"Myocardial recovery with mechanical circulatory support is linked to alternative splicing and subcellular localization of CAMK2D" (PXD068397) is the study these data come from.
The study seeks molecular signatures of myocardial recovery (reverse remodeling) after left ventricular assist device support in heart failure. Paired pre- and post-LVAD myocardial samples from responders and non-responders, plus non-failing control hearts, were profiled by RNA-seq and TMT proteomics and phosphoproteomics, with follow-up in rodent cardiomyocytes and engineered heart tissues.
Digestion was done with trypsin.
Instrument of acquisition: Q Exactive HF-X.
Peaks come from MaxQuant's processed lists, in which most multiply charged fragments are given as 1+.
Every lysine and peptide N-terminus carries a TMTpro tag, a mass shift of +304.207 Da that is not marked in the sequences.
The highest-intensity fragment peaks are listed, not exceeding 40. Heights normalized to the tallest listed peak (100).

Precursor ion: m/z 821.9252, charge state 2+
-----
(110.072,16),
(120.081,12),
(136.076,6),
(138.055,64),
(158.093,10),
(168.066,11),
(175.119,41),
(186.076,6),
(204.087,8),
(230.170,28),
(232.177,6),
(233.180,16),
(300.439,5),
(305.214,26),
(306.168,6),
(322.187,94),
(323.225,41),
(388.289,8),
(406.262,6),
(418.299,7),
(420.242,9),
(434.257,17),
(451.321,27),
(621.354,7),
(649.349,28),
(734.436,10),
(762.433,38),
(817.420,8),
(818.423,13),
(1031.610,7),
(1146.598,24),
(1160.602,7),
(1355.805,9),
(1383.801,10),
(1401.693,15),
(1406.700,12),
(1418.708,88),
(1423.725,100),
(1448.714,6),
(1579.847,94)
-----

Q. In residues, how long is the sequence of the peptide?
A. It contains 11 residues.

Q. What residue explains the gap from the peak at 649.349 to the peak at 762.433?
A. The gap amounts to 113.084; the matching residue is leucine or isoleucine (L/I) at residue mass 113.084.

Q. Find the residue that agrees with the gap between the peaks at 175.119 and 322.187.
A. Gap 147.068: phenylalanine (F), residue mass 147.068.

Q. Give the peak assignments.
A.
- y1, 175.119
- y2, 322.187
- b1, 434.257
- b3, 649.349
- b4, 762.433
- y1-NH3, 158.093
- y7-CH4SO, 817.420
- a1, 406.262
- a3, 621.354
- a4, 734.436
- Imm-F, 120.081
- cleaved tag, 305.214

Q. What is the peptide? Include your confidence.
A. ESQLPTVM[+15.9949]DFR
Certainty: confident, 99%